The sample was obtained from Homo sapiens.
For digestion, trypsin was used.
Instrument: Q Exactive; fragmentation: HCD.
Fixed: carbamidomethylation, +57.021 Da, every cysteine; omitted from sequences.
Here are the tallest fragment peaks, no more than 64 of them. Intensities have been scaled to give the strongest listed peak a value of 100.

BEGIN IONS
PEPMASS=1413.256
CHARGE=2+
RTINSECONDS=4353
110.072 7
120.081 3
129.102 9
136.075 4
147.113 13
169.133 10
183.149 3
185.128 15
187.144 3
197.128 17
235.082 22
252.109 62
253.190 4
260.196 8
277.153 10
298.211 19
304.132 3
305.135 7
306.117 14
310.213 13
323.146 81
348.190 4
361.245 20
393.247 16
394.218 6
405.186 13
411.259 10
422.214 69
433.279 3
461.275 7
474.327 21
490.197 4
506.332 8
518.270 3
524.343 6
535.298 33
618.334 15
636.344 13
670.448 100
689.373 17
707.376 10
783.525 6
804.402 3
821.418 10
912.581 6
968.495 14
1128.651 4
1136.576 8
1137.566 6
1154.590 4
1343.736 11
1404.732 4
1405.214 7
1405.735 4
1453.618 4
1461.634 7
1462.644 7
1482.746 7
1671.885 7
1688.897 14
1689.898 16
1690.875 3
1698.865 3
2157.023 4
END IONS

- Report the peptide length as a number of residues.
  Peptide length = 26 residues.

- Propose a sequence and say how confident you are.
  NHAVLTANFSVTNLSQTDEIPVLTLK
Match probability: 99%

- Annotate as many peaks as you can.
  147.113 -> y1, 260.196 -> y2, 361.245 -> y3, 474.327 -> y4, 670.448 -> y6, 783.525 -> y7, 912.581 -> y8, 1128.651 -> y10, 1343.736 -> y12, 252.109 -> b2, 323.146 -> b3, 422.214 -> b4, 535.298 -> b5, 636.344 -> b6, 707.376 -> b7, 821.418 -> b8, 968.495 -> b9, 1154.590 -> b11, 129.102 -> y1-18, 235.082 -> b2-17, 305.135 -> b3-18, 306.117 -> b3-17, 405.186 -> b4-17, 518.270 -> b5-17, 618.334 -> b6-18, 689.373 -> b7-18, 804.402 -> b8-17, 1136.576 -> b11-18, 1137.566 -> b11-17, 394.218 -> a4, 1404.732 -> precursor-17^2, 169.133 -> PV-28 internal, 197.128 -> PV internal, 310.213 -> IPV internal, 411.259 -> PVLT internal, 524.343 -> PVLTL internal, 110.072 -> imm H, 120.081 -> imm F

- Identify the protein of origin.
  Nibrin (NBN, O60934), residues 44 to 69.

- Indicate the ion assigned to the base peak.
  The peak at m/z 670.448 is the ion y6, which here means the last 6 residues (PVLTLK), charge 1+.

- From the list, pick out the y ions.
  y1, y2, y3, y4, y6, y7, y8, y10 and y12.

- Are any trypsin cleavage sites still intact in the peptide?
  It has none.